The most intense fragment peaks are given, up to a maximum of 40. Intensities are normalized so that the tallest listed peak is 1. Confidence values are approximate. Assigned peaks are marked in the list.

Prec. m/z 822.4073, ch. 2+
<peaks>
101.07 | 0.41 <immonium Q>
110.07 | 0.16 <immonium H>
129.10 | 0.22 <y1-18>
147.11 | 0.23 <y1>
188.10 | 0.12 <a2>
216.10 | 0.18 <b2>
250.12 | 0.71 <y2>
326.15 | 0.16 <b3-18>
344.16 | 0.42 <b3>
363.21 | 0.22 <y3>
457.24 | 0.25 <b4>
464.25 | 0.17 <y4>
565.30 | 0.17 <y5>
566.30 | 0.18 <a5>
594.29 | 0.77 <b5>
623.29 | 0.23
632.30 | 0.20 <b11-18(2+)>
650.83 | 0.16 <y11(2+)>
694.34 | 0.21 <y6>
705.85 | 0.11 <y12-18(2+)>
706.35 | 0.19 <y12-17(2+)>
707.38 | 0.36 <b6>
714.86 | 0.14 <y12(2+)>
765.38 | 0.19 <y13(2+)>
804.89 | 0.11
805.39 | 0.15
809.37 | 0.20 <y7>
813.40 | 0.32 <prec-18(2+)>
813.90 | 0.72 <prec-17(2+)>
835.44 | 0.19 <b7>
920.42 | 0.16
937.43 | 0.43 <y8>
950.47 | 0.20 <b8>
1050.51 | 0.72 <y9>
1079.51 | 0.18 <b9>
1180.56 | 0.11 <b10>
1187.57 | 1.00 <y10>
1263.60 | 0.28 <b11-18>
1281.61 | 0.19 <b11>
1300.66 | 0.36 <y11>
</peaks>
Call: NTQLHLQDETTICK
Posterior probability: 99%
Error: +1.0 ppm | Matched intensity: 94% | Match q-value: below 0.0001 | Protein match: methylmalonyl-CoA mutase (Amuc_1983, B2UNS8) | Location: 376-389 | Protein's organism: Akkermansia muciniphila

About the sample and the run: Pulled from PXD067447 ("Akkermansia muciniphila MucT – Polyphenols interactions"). Sample source (organism): Akkermansia muciniphila ATCC BAA-835. Recorded for this sample: strain: MucT (ATCC BAA-835); material: cells; medium: basal medium; treatment: vehicle control; time: 21 h. Enzymatic digestion was performed using trypsin. The instrument was Orbitrap Exploris 480, and the fragmentation method was HCD.